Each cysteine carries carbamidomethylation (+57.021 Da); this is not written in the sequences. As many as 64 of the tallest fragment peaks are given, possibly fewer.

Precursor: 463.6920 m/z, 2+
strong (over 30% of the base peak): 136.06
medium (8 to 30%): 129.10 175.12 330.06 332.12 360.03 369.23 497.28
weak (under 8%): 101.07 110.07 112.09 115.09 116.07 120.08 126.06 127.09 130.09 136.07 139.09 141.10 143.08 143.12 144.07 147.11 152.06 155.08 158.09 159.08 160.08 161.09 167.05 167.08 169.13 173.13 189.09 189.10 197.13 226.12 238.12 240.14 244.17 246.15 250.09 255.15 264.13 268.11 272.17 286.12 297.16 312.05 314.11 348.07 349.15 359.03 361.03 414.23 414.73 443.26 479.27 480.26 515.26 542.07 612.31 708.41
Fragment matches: y1 = 175.12 | b3-H3PO4 = 332.12 | y3 = 369.23 | y4 = 497.28 | y2 = 272.17 | y5 = 612.31 | y4-NH3 = 480.26 | imm F = 120.08 | y4-H2O = 479.27 | y2-NH3 = 255.15 | imm R-NH3 = 112.09 | imm Q = 101.07 | y1-NH3 = 158.09
Proposed peptide: S[+79.9663]FDQPPR
ID confidence: 0.99
Alternative assignments: n/a
Modified residues: phosphorylation on S1
Chemical formula: C37H56N11O15P
Calculated monoisotopic mass: 925.3695 Da
Precursor mass error: -0.1 ppm
Intensity explained: 23%
Bond coverage: 5 of 6
Source protein: Sucrose transporter (NCU00450, U9W3C8)
Taxon: Neurospora crassa
Precursor neutral mass: 925.369 Da
Residues the ladder does not order: S1-F2

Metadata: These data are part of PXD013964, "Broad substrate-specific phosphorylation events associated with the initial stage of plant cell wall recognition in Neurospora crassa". Derived from Neurospora crassa. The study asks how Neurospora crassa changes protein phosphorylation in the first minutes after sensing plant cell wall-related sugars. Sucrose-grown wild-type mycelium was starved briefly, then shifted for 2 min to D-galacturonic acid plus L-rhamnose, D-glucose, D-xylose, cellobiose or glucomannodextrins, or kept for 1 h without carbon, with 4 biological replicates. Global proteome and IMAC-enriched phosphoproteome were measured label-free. Conditions of this sample: strain: FGSC 2489; genotype: wild type; medium: Vogel's salts, pre-grown on 2% sucrose; treatment: cellobiose; dose: 0.5%; time: 2 minute; extract: IMAC phosphopeptide enrichment. Digestion enzyme: trypsin. Instrument | Q Exactive.